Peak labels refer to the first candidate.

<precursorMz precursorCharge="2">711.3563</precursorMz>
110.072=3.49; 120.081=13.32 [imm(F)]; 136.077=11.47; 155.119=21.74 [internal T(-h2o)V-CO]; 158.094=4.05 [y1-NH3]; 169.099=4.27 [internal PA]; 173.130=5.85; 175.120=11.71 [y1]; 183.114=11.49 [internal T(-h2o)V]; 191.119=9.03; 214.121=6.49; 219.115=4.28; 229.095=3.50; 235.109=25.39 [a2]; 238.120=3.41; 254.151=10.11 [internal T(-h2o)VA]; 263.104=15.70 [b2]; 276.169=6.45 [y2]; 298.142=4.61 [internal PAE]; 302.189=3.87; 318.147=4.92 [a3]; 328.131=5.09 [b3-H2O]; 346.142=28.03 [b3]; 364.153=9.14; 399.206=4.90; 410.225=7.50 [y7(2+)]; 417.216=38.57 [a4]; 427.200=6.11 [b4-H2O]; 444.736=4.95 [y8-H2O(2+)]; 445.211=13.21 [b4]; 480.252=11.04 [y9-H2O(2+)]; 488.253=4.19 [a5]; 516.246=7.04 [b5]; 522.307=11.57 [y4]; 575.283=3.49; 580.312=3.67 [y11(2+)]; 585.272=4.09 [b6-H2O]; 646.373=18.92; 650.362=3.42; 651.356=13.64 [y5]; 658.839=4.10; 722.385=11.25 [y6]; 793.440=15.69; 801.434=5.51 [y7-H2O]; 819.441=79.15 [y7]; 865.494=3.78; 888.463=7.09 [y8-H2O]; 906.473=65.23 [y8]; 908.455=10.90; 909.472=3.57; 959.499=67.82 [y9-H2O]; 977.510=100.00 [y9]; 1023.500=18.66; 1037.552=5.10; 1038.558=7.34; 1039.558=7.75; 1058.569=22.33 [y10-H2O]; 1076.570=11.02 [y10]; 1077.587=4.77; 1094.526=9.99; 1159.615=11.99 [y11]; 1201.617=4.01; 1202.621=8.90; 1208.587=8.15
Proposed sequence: DFT(-h2o)VASPAEFVTR
Certainty: likely
Neutral mass: 1420.698 Da

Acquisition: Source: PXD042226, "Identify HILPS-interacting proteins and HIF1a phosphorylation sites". Organism(s): Homo sapiens. Sample details: material: RNA pull-down eluate; treatment: bait: biotinylated antisense HILPS RNA (control). Cleavage enzyme: trypsin. MS instrument: Q Exactive | fragmentation: HCD.